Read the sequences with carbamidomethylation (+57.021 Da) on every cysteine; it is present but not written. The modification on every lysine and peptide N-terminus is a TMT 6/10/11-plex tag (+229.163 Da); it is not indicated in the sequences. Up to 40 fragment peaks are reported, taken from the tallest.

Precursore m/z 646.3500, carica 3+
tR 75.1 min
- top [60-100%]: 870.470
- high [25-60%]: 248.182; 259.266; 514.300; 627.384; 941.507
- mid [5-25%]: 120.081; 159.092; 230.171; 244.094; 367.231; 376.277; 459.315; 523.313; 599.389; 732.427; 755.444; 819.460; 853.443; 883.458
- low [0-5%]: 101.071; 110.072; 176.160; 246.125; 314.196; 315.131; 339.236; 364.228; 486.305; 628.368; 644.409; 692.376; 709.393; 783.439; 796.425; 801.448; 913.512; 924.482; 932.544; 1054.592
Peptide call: HFIQDALSSWM(+15.99)K
Confidence: 0.99
Molecular formula: C83[13C]8H139N19[15N]2O23S | Share of listed intensity explained: 80% | Bond coverage: 11 of 11 | Protein match: Protein-arginine kinase (mcsB, P37570) | Taxon: Bacillus subtilis | Precursor neutral mass: 1936.028 Da
Identified fragments:
101.07	imm Q
110.07	imm H
120.08	imm F
159.09	imm W
230.17	cleaved tag
244.09	int QD
314.20	b3++
315.13	int QDA
339.24	a1+
367.23	b1+
376.28	y1+
459.32	y2-CH4SO+
486.31	a2+
514.30	b2+
523.31	y2+
599.39	a3+
627.38	b3+
709.39	y3+
732.43	y4-CH4SO+
755.44	b4+
796.43	y4+
819.46	y5-CH4SO+
853.44	b5-NH3+
870.47	b5+
883.46	y5+
913.51	a6+
924.48	b6-NH3+
932.54	y6-CH4SO+
941.51	b6+
1054.59	b7+

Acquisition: Organism(s): Bacillus subtilis PY79. Sample details: strain: PY79; material: mature spores; extract: high pH reversed-phase peptide fraction; fraction: 8. Protease: trypsin. The instrument was Orbitrap Fusion.